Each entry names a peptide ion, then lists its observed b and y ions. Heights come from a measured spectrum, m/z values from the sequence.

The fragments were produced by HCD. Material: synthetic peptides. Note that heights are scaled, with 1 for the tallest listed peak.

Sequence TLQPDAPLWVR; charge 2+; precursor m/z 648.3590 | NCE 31
953.520=0.889 "y8"
856.468=0.133 "y7"
741.441=0.374 "y6"
723.367=0.117 "b7"
670.404=0.190 "y5"
541.293=0.143 "y9++"
477.264=0.044 "y8++"
460.267=0.129 "y3"
371.224=0.194 "y6++"
343.198=0.262 "b3"
335.705=0.049 "y5++"
274.187=0.153 "y2"
215.139=0.558 "b2"
175.119=1.000 "y1"

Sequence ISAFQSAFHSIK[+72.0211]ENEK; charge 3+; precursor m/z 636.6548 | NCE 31
1274.638=0.017 "y10"
1203.600=0.057 "y9"
1189.600=0.021 "b11"
1056.532=0.046 "y8"
919.473=0.340 "y7"
897.936=0.257 "y15++"
881.426=0.004 "b15++"
854.420=0.112 "y14++"
852.425=0.004 "b8"
832.441=0.122 "y6"
818.902=0.093 "y13++"
745.368=0.112 "y12++"
719.357=0.127 "y5"
695.362=0.025 "b12++"
681.338=0.064 "y11++"
602.304=0.283 "y9++"
595.304=0.023 "b11++"
528.770=0.033 "y8++"
419.229=0.056 "b4"
390.198=0.113 "y3"
272.160=0.141 "b3"
201.123=0.498 "b2"
147.113=1.000 "y1"

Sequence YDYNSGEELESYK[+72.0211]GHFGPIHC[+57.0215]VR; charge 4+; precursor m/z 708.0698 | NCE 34
1179.584=0.349 "y10"
1094.018=0.170 "y18++"
958.342=0.226 "b8"
838.435=0.480 "y7"
829.300=0.096 "b7"
643.236=0.142 "b5"
590.296=0.278 "y10++"
556.204=0.118 "b4"
442.161=0.117 "b3"
419.721=0.050 "y7++"
279.098=1.000 "b2"
274.187=0.150 "y2"
175.119=0.682 "y1"

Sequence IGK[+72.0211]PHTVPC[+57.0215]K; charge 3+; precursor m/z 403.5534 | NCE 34
548.284=0.073 "y9++"
531.774=0.443 "b9++"
419.716=0.224 "y7++"
371.229=0.131 "b3"
353.698=0.046 "b6++"
303.174=0.048 "b5++"
171.113=0.168 "b2"
147.113=1.000 "y1"

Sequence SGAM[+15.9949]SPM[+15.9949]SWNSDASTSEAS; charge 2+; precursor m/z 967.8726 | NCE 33
781.286=0.360 "b8"
694.253=0.431 "b7"
450.165=0.494 "b5"
363.133=1.000 "b4"
216.098=0.690 "b3"
177.087=0.534 "y2"

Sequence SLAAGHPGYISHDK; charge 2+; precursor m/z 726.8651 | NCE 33
1252.607=0.077 "y12"
1181.570=0.106 "y11"
1110.533=0.119 "y10"
1054.532=0.090 "b11"
967.500=0.118 "b10"
916.452=1.000 "y8"
819.400=0.082 "y7"
626.807=0.145 "y12++"
591.289=0.077 "y11++"
537.278=0.238 "b6"
486.231=0.178 "y4"
399.199=0.139 "y3"
272.160=0.249 "b3"
262.140=0.148 "y2"
201.123=0.197 "b2"
147.113=0.046 "y1"